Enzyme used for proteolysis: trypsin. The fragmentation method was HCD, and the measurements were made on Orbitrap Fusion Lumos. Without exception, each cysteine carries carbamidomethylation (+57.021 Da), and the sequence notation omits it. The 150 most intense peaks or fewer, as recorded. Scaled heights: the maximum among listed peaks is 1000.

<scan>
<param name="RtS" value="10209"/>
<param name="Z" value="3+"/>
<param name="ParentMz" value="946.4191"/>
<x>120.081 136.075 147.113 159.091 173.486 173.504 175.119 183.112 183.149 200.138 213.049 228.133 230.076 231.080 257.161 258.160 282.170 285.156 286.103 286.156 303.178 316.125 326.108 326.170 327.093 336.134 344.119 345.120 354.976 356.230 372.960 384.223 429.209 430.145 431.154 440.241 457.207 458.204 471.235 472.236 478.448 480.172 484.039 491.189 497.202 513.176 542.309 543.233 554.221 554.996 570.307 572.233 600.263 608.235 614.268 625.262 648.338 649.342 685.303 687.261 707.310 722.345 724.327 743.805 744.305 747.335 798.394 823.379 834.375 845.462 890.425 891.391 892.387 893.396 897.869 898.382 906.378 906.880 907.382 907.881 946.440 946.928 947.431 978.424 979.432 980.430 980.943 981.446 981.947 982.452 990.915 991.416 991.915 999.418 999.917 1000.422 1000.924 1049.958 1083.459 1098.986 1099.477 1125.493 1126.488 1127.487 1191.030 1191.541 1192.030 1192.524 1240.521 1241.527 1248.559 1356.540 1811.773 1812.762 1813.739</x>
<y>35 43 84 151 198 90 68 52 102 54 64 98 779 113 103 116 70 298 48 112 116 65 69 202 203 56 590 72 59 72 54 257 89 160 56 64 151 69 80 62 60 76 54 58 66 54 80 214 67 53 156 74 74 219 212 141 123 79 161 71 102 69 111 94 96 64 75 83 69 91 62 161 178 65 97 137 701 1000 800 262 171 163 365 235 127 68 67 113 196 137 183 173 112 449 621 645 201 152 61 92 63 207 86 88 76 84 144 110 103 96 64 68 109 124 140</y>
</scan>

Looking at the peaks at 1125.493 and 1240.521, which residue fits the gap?
Delta = 115.028; match: aspartate (D) (residue mass 115.027).

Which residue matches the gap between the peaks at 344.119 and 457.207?
The gap equals 113.088 and corresponds to leucine or isoleucine (L/I), which has a residue mass of 113.084.

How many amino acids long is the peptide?
A total of 25 residues.

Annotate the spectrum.
y1	175.119
y2	303.178
y3	440.241
y4	600.263
y5	747.335
y6	834.375
y7	891.391
y8	978.424
y9	1125.493
y10	1240.521
y12^2+	743.805
y15	1811.773
y15^2+	906.378
y16^2+	999.418
y21^2+	1191.030
b2	230.076
b3	344.119
b4	457.207
y15-NH3^2+	897.869
y16-NH3^2+	990.915
b2-NH3	213.049
b3-H2O	326.108
b3-NH3	327.093
b5-NH3	497.202
b6-NH3	554.221
b7-NH3	625.262
b8-NH3	724.327
a3	316.125
a4	429.209
int(NL-CO)	200.138
int(NL)	228.133
int(VW-CO)	258.160
int(NLG)	285.156
int(VW)	286.156
int(PLD)	326.170
imm(F)	120.081
imm(W)	159.091
b2 iso1	231.080
b3 iso1	345.120
y12^2+ iso1	744.305
y7 iso1	892.387
y7 iso2	893.396
y15^2+ iso1	906.880
y15^2+ iso2	907.382
y15^2+ iso3	907.881
y8 iso1	979.432
y8 iso2	980.430
y16-NH3^2+ iso1	991.416
y16-NH3^2+ iso2	991.915
y16^2+ iso1	999.917
y16^2+ iso2	1000.422
y16^2+ iso3	1000.924
y9 iso1	1126.488
y9 iso2	1127.487
y21^2+ iso1	1191.541
y10 iso1	1241.527
y15 iso1	1812.762

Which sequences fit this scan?
DNNLGGAVVWPLDMDDFSGSFCHQR
Estimated probability: 0.99

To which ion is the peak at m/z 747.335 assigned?
m/z: 747.335 | Ion: y5 | Description: the last 5 residues (FCHQR), charge 1+

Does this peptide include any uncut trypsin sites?
There are none.

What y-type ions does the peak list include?
y1, y2, y3, y4, y5, y6, y7, y8, y9, y10, y12, y15, y16 and y21.